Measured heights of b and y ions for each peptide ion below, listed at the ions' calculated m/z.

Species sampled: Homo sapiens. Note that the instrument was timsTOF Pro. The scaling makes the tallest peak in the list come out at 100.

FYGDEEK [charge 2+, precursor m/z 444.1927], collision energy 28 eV
276.155	3	y(2)
405.198	20	y(3)
520.225	33	y(4)
577.246	100	y(5)
740.310	30	y(6)

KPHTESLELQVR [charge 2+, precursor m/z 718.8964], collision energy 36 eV
226.155	78	b(2)
363.214	67	b(3)
515.330	64	y(4)
593.304	85	b(5)
644.373	44	y(5)
844.489	52	y(7)
922.463	44	b(8)
973.531	65	y(8)
1035.547	12	b(9)
1074.579	100	y(9)
1211.638	47	y(10)
1308.691	17	y(11)

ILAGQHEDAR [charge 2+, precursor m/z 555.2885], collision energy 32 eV
490.226	73	y(4)
620.352	69	b(6)
627.284	71	y(5)
755.343	58	y(6)
812.365	70	y(7)
864.421	27	b(8)
883.402	100	y(8)
996.486	37	y(9)

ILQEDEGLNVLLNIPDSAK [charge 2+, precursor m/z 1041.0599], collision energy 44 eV
484.277	53	b(4)
517.262	100	y(5)
599.304	17	b(5)
630.346	22	y(6)
728.346	27	b(6)
744.389	28	y(7)
785.368	62	b(7)
857.473	25	y(8)
898.452	13	b(8)
970.557	30	y(9)
1012.495	23	b(9)
1111.563	17	b(10)
1183.668	22	y(11)
1296.752	4	y(12)
1353.774	59	y(13)
1482.816	21	y(14)
1564.858	28	b(14)

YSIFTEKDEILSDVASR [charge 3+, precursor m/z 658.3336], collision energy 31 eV
333.188	71	y(3)
432.257	44	y(4)
547.283	48	y(5)
557.259	96	b(9) 2+
612.303	30	b(5)
613.801	65	b(10) 2+
616.828	68	y(11) 2+
634.315	99	y(6)
731.873	77	y(13) 2+
747.400	95	y(7)
805.407	100	y(14) 2+
860.484	41	y(8)
861.949	58	y(15) 2+
905.465	36	y(16) 2+
984.467	33	b(8)
989.526	46	y(9)
1104.553	50	y(10)
1113.510	41	b(9)
1226.594	35	b(10)
1232.648	29	y(11)

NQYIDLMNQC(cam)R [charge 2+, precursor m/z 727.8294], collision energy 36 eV
243.109	68	b(2)
406.172	100	b(3)
463.208	51	y(3)
577.251	70	y(4)
634.283	68	b(5)
708.292	64	y(5)
747.367	60	b(6)
821.376	87	y(6)
936.403	69	y(7)
1049.487	73	y(8)
1212.550	59	y(9)

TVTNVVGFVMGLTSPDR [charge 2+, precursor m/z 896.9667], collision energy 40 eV
387.199	96	y(3)
416.214	96	b(4)
474.231	88	y(4)
515.282	100	b(5)
614.351	97	b(6)
671.372	53	b(7)
745.384	87	y(7)
818.441	55	b(8)
876.424	58	y(8)
917.509	74	b(9)
975.493	80	y(9)
1179.583	53	y(11)
1278.651	38	y(12)
1491.762	22	y(14)

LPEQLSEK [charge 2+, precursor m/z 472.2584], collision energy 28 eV
363.187	50	y(3)
468.245	35	b(4)
476.271	27	y(4)
604.330	74	y(5)
733.373	100	y(6)
797.404	54	b(7)
830.425	96	y(7)

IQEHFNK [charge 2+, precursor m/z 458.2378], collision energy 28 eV
371.193	91	b(3)
408.224	100	y(3)
508.251	63	b(4)
545.283	69	y(4)
674.326	84	y(5)
802.384	47	y(6)

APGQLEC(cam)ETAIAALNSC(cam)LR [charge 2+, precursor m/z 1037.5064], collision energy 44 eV
762.393	74	y(6)
833.430	100	y(7)
885.377	46	b(8)
986.425	60	b(9)
1017.551	53	y(9)
1057.462	23	b(10)
1088.588	30	y(10)
1241.583	36	b(12)
1318.678	57	y(12)
1425.704	70	b(14)
1478.709	71	y(13)

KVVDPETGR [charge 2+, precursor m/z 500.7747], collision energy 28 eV
327.239	33	b(3)
333.188	26	y(3)
442.266	54	b(4)
559.283	100	y(5)
674.310	51	y(6)
773.379	43	y(7)
872.447	41	y(8)

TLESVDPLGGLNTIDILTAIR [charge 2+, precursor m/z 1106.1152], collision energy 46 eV
288.203	27	y(2)
344.182	50	b(3)
431.214	38	b(4)
460.288	73	y(4)
530.282	39	b(5)
573.372	46	y(5)
645.309	59	b(6)
686.456	39	y(6)
742.362	23	b(7)
801.483	30	y(7)
855.446	100	b(8)
912.467	42	b(9)
914.567	46	y(8)
969.489	21	b(10)
1015.615	25	y(9)
1082.573	20	b(11)
1129.658	32	y(10)
1242.742	14	y(11)
1299.763	29	y(12)
1356.785	9	y(13)
1566.921	36	y(15)
1681.948	16	y(16)

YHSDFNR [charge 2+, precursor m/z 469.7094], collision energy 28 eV
301.130	100	b(2)
436.230	92	y(3)
503.188	48	b(4)
551.257	62	y(4)
638.289	96	y(5)
775.348	38	y(6)

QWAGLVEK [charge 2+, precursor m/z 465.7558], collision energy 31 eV
276.155	100	y(2)
375.224	30	y(3)
488.308	81	y(4)
545.329	58	y(5)
556.288	46	b(5)
616.366	92	y(6)
655.356	13	b(6)
802.446	13	y(7)